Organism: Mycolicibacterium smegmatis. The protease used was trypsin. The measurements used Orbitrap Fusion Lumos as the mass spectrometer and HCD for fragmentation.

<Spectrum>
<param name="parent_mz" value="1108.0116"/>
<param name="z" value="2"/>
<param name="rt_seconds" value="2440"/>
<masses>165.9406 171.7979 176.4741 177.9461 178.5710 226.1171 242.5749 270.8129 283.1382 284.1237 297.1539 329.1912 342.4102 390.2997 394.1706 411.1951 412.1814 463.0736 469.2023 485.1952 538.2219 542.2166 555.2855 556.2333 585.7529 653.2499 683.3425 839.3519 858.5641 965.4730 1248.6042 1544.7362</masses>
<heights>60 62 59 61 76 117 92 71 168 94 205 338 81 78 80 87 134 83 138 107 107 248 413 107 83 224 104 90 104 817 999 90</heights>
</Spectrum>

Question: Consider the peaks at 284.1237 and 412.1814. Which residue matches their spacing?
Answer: The spacing comes out at 128.0577. That corresponds to glutamine (Q), residue mass 128.0586.

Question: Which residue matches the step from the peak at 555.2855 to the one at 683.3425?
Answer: The observed gap, 128.0570, agrees with the residue mass of glutamine (Q), 128.0586.

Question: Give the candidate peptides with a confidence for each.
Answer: {"[Acetyl]-SGPQGSDPAQPWPGQQPEPGR": "very high"}

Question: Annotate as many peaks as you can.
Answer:
226.1171 → internal PQ
283.1382 → internal GPQ
284.1237 → b3
297.1539 → internal PAQ
329.1912 → y3
394.1706 → b4-H2O
411.1951 → internal PGQQ
412.1814 → b4
469.2023 → b5
485.1952 → internal PQGSD
538.2219 → b6-H2O
555.2855 → y5
556.2333 → b6
653.2499 → b7-H2O
683.3425 → y6
839.3519 → b9
965.4730 → y9
1248.6042 → y11

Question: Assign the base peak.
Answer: The peak at m/z 1248.6042 is the ion y11, which here means the last 11 residues (PWPGQQPEPGR), charge 1+.

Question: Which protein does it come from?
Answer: DUF4333 domain-containing protein (MSMEG_3884, A0QZ37), residues 16 to 36 (not unique: other genes encoding it, 1).

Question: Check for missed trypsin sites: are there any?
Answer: Missed cleavages: none.